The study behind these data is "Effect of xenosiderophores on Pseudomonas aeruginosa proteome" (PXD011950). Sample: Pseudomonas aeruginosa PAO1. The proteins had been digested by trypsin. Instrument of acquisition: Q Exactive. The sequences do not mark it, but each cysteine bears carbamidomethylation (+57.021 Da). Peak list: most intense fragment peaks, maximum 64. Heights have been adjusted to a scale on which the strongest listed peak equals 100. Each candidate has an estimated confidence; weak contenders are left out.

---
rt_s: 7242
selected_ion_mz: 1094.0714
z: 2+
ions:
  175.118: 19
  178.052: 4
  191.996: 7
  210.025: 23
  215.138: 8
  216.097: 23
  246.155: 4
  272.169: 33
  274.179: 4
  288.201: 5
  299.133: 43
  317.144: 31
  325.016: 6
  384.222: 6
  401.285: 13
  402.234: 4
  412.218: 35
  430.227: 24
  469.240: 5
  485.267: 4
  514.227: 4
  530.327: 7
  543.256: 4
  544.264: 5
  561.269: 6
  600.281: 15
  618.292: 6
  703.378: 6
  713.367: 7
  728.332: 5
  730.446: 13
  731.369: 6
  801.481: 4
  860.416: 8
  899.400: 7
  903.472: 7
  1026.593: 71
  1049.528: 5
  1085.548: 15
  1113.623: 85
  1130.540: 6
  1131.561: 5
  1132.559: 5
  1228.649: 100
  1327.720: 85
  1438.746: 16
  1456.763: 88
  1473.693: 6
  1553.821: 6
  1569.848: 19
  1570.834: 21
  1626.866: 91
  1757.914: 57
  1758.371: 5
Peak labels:
  175.118 y1 +R
  288.201 y2 +I
  401.285 y3 +L
  530.327 y4 +E
  730.446 y6 +SL
  801.481 y7 +A
  1026.593 y9 +PQ
  1113.623 y10 +S
  1228.649 y11 +D
  1327.720 y12 +V
  1456.763 y13 +E
  1569.848 y14 +L
  1626.866 y15 +G
  1757.914 y16 +M
  216.097 b2 +SQ
  317.144 b3 +T
  430.227 b4 +L
  561.269 b5 +M
  618.292 b6 +G
  731.369 b7 +L
  860.416 b8 +E
  1438.746 y13-18
  299.133 b3-18
  412.218 b4-18
  543.256 b5-18
  600.281 b6-18
  713.367 b7-18
  402.234 a4
  703.378 a7
  1085.548 prec-17^2
  215.138 TL internal
Interpretation: SQTLMGLEVDSPQASLELIR
Chance of being right: 0.99
Other candidates: -
Chemical formula: C93H159N25O33S
Error: +1.4 ppm
Explained intensity: 83%
Source protein: Anthranilate phosphoribosyltransferase (trpD, P20574)
Protein positions: 259-278
Taxon: Pseudomonas aeruginosa
Residues whose order the peaks leave open: S1-Q2, P12-Q13, S15-L16